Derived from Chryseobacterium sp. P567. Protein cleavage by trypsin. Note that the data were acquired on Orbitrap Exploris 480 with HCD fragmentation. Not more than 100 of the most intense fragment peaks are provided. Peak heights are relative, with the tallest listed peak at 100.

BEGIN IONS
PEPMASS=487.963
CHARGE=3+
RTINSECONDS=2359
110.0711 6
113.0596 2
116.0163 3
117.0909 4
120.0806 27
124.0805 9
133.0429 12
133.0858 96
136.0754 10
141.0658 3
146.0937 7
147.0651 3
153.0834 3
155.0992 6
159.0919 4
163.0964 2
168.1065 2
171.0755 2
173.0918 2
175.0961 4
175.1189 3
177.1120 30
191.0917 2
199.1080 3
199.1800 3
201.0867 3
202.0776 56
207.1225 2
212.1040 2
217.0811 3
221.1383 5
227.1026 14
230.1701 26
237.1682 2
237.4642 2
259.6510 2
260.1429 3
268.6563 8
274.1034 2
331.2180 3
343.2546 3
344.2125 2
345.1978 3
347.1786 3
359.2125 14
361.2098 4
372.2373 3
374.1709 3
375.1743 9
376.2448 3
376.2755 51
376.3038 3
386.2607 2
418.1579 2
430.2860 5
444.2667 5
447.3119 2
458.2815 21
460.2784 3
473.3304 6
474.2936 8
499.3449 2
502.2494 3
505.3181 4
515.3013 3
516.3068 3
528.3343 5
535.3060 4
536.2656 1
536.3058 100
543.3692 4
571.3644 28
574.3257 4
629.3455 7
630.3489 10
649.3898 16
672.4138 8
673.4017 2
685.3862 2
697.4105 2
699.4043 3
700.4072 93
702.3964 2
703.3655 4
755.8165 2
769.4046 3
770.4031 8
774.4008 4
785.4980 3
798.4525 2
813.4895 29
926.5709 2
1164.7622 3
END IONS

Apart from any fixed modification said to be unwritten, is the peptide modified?
Yes; a TMT 6/10/11-plex tag on the N-terminus, carbamidomethylation on C7 and a TMT 6/10/11-plex tag on K8.

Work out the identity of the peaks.
133.0429 [immonium C(cam)]; 230.1701 [tag ion]; 260.1429 [y(2)-NH3++]; 268.6563 [y(2)++]; 331.2180 [a(1)]; 359.2125 [b(1)]; 376.2755 [y(1)]; 430.2860 [a(2)]; 458.2815 [b(2)]; 536.3058 [y(2)]; 543.3692 [a(3)]; 571.3644 [b(3)]; 649.3898 [y(3)]; 672.4138 [a(4)]; 700.4072 [b(4)]; 785.4980 [a(5)]; 813.4895 [b(5)]; 926.5709 [b(6)]

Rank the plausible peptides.
1) (+229.16)-EVLELIC(+57.02)K(+229.16) (99%)

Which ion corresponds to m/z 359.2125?
The ion at m/z 359.2125 is b(1), corresponding to the first residue (E), charge 1+.